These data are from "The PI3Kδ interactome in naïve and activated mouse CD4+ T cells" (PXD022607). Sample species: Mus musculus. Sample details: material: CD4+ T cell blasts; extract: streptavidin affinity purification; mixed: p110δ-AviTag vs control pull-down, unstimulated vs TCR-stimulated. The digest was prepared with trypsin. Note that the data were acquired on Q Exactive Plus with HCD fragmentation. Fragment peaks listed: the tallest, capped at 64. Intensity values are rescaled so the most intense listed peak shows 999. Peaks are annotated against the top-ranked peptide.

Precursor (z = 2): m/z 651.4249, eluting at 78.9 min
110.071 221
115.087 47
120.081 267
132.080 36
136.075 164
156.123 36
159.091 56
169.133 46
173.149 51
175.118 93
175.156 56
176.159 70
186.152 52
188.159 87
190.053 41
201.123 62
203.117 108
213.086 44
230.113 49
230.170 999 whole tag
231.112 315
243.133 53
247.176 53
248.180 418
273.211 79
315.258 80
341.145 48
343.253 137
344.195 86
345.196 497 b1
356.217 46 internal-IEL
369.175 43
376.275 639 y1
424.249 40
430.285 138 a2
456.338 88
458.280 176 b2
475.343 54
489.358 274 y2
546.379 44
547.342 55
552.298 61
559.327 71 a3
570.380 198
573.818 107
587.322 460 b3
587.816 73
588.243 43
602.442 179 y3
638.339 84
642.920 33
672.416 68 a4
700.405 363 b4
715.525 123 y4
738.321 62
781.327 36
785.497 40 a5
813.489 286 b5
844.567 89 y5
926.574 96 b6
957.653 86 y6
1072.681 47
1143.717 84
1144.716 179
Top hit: (+229.16)-DIELLLK(+229.16)
How sure: almost certain
PTMs: a TMT 6/10/11-plex tag on the N-terminus and a TMT 6/10/11-plex tag on K7; Molecular formula: C55[13C]8H110N10[15N]2O16; Cleavages seen: 6 of 6; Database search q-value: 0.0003